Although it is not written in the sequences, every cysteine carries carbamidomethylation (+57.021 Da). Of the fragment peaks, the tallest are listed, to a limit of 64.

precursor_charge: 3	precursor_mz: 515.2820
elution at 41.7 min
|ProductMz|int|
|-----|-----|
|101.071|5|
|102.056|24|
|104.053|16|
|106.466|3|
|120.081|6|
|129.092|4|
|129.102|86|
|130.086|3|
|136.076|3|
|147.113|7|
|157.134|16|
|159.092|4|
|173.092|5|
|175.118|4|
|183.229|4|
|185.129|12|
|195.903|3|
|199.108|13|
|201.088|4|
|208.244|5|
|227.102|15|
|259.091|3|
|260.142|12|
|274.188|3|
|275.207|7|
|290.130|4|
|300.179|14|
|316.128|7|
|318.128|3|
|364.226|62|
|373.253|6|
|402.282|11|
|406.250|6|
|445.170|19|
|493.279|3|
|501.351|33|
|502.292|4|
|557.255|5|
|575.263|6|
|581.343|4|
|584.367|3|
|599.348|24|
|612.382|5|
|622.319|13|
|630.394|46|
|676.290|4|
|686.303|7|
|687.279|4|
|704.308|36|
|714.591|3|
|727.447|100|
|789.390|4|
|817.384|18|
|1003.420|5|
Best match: KMWEELPEVVRK
Probability correct: 99%
Bond coverage: 8 of 11
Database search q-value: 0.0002
Protein: D-beta-hydroxybutyrate dehydrogenase, mitochondrial (BDH1, Q02338)
Position in protein: 259-270
Species: Homo sapiens
Order not shown by the fragments: K1-M2, W3-E4, V10-R11
Peaks accounted for:
ion	m/z
y1	147.113
y3	402.282
y4	501.351
y5	630.394
y6	727.447
y6^2	364.226
b2	260.142
b4	575.263
b5	704.308
b6	817.384
y1-18	129.102
y1-17	130.086
y5-18	612.382
b4-18	557.255
b5-18	686.303
b5-17	687.279
internal-PE-28	199.108
internal-PE	227.102
internal-EE	259.091
internal-MW-28	290.130
internal-WE	316.128
internal-MW	318.128
internal-WEE	445.170
internal-PEVVR	581.343
immonium E	102.056
immonium M	104.053
immonium W	159.092

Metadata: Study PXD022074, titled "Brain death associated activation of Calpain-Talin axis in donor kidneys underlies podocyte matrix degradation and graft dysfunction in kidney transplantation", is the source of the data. In terms of species, the sample is from Homo sapiens. Sample details: run type: fraction series; material: kidney cortex biopsy, pooled; fraction: gel slice 17. Cleavage enzyme: trypsin. Instrument for these spectra: Q Exactive HF.